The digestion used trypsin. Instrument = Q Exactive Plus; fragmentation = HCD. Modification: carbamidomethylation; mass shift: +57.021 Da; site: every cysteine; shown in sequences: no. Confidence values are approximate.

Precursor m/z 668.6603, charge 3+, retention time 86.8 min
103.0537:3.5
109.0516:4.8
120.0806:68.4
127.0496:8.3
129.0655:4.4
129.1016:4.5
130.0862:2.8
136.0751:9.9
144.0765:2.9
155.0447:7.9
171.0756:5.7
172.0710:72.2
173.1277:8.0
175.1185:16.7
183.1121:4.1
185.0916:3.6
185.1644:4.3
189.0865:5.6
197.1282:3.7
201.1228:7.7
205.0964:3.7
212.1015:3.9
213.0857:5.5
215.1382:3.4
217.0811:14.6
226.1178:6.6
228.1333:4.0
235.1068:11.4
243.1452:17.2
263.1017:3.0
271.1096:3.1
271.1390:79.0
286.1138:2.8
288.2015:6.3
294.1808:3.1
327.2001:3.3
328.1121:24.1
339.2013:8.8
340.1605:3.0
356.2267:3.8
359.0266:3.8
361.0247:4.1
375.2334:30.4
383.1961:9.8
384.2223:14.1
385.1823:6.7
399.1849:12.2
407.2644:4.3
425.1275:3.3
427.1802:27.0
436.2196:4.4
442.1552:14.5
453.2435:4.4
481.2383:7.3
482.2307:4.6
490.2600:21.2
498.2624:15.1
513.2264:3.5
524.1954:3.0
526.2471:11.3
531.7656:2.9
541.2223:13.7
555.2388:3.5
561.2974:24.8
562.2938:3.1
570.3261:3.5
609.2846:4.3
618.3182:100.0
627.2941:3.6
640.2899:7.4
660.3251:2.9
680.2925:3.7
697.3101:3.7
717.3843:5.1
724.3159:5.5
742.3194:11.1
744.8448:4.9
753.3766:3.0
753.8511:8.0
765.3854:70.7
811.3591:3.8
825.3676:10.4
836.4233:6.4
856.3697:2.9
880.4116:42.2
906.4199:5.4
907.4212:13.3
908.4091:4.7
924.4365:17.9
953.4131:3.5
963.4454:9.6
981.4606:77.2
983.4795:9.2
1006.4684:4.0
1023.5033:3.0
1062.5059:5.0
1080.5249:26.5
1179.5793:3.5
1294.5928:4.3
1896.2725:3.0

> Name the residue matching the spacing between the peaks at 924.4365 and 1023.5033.
Peak-to-peak difference 99.0668; matches valine (V), residue mass 99.0684.

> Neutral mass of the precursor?
Taking the proton mass 1.00728 off the m/z and then multiplying by 3 gives 2002.959 Da.

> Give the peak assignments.
175.12  y(1)
288.20  y(2)
375.23  y(3)
490.26  y(4)
561.30  y(5)
618.32  y(6)
765.39  y(7)
383.20  y(7) 2+
880.41  y(8)
981.46  y(9)
1080.52  y(10)
753.85  y(14) 2+
172.07  b(2)
271.14  b(3)
384.22  b(4)
498.26  b(5)
825.37  b(8)
924.44  b(9)
1023.50  b(10)
963.45  y(9)-H2O
482.23  y(9)-H2O 2+
531.77  y(10)-H2O 2+
744.84  y(14)-H2O 2+
155.04  b(2)-NH3
481.24  b(5)-NH3
906.42  b(9)-H2O
144.08  a(2)
243.15  a(3)
356.23  a(4)
129.07  internal GA
173.13  internal VT-CO
183.11  internal VT-H2O
185.09  internal PD-CO
189.09  internal TD-CO
201.12  internal VT
205.10  internal FG
212.10  internal NP
213.09  internal PD
217.08  internal TD
228.13  internal IN
235.11  internal DF-CO
263.10  internal DF
327.20  internal NVI
328.11  internal PDD
427.18  internal PDDV
442.16  internal NPDD
526.25  internal PDDVV
627.29  internal PDDVVT
120.08  immonium F

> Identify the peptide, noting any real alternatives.
GNVINPDDVVTDFGADSLR, 0.99

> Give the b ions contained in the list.
b2, b3, b4, b5, b8, b9 and b10.

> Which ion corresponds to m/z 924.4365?
The ion b(9) gives the peak at m/z 924.4365; it corresponds to the first 9 residues (GNVINPDDV), charge 1+.

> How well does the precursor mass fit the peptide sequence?
-0.3 ppm, based on a calculated m/z of 668.6605.

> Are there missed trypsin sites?
The peptide contains none.